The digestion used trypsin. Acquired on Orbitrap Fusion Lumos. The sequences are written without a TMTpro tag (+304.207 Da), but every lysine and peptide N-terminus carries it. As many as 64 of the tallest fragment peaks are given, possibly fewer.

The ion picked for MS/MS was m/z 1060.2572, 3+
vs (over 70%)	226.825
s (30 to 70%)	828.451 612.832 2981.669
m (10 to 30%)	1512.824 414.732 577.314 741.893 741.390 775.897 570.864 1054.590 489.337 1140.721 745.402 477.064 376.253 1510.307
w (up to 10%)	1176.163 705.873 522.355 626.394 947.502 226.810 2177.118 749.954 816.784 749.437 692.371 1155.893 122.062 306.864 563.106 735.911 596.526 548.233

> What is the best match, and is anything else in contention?
ALHSDPVEAWASIIEDADKAK
Confidence: 99%

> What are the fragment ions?
522.355 (y2), 1140.721 (y5), 570.864 (y5^2), 749.437 (y8^2), 1176.163 (y16^2), 376.253 (b1), 489.337 (b2), 626.394 (b3), 828.451 (b5), 414.732 (b5^2), 577.314 (b8^2), 612.832 (b9^2), 705.873 (b10^2), 741.390 (b11^2), 775.897 (b12-H2O^2), 1054.590 (parent-NH3^3), 741.893 (b11^2 iso1)

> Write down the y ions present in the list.
y2, y5, y8 and y16.